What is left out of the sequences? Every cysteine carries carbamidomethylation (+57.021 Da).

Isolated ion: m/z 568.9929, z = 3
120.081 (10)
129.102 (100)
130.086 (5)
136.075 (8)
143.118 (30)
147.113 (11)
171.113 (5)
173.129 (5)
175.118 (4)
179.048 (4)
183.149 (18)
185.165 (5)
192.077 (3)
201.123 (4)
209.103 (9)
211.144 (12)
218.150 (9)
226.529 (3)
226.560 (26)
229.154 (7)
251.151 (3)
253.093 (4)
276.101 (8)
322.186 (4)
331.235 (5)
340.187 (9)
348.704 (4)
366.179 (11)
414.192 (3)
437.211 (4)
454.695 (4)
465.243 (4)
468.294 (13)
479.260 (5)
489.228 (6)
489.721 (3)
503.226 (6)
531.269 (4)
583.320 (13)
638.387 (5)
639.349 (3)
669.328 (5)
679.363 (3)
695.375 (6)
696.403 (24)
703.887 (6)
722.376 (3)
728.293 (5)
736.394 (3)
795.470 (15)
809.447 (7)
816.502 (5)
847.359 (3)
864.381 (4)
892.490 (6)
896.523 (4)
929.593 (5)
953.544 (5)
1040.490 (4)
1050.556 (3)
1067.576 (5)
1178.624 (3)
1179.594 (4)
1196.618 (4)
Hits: {"GIKPIENGTVIDHIAK": "99%"}
PTMs: none
Chemical formula: C76H129N21O23
Monoisotopic mass: 1703.9570 Da
Error: -0.1 ppm
Bond coverage: 13 of 15
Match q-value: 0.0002
Organism: Fervidobacterium changbaicum
Precursor neutral mass: 1703.957 Da
Peak labels: 147.113 y1; 218.150 y2; 331.235 y3; 468.294 y4; 583.320 y5; 696.403 y6; 348.704 y6^2; 795.470 y7; 896.523 y8; 953.544 y9; 1067.576 y10; 1196.618 y11; 703.887 y13^2; 171.113 b2; 638.387 b6; 809.447 b8; 129.102 y1-18; 130.086 y1-17; 201.123 y2-17; 340.187 y6-17^2; 1050.556 y10-17; 1178.624 y11-18; 1179.594 y11-17; 695.375 y13-17^2; 892.490 b9-18; 679.363 b13-17^2; 143.118 a2; 322.186 int. HIA; 366.179 int. IDH; 437.211 int. DHIA; 465.243 int. VIDH; 479.260 int. IDHI

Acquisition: Sample from Fervidobacterium changbaicum. Sample details: strain: CBS-1; genome: CP026721. Cleavage enzyme: trypsin. These spectra were measured on Orbitrap Exploris 480.